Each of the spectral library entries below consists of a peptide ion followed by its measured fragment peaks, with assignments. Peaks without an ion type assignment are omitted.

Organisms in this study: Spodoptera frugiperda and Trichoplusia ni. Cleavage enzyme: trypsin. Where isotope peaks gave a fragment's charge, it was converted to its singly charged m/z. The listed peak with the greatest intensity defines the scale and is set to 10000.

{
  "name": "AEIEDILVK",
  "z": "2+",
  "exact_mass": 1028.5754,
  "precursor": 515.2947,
  "ms2": [[129.102, 3745, "y_1-H2O+"], [130.087, 1023, "y_1-NH3+"], [147.113, 1936, "y_1+"], [173.092, 7627, "a_2+"], [201.087, 5723, "b_2+"], [246.181, 1449, "y_2+"], [359.263, 1282, "y_3+"], [472.356, 1865, "y_4+"], [716.419, 6606, "y_6+"], [829.504, 10000, "y_7+"]]
}
Estimated confidence: 99%

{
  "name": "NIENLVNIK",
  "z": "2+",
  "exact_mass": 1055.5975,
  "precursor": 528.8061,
  "ms2": [[129.103, 1864, "y_1-H2O+"], [130.086, 304, "y_1-NH3+"], [147.113, 707, "y_1+"], [200.140, 9849, "a_2+"], [214.119, 303, "VN internal"], [215.138, 195, "IE-CO internal"], [228.135, 2250, "b_2+"], [242.187, 239, "y_2-H2O+"], [243.134, 226, "IE internal"], [244.092, 394, "EN internal"], [260.196, 638, "y_2+"], [327.203, 497, "NLV internal"], [339.165, 420, "b_3-H2O+"], [357.174, 1285, "b_3+"], [357.216, 296, "y_3-NH3+"], [374.240, 2446, "y_3+"], [441.247, 216, "NLVN internal"], [456.248, 302, "ENLV internal"], [471.224, 202, "b_4+"], [473.308, 1454, "y_4+"], [586.393, 839, "y_5+"], [665.362, 188, "b_6-H2O+"], [683.380, 626, "b_6+"], [700.436, 2910, "y_6+"], [811.463, 1742, "y_7-H2O+"], [829.479, 10000, "y_7+"]]
}
Estimated confidence: 99%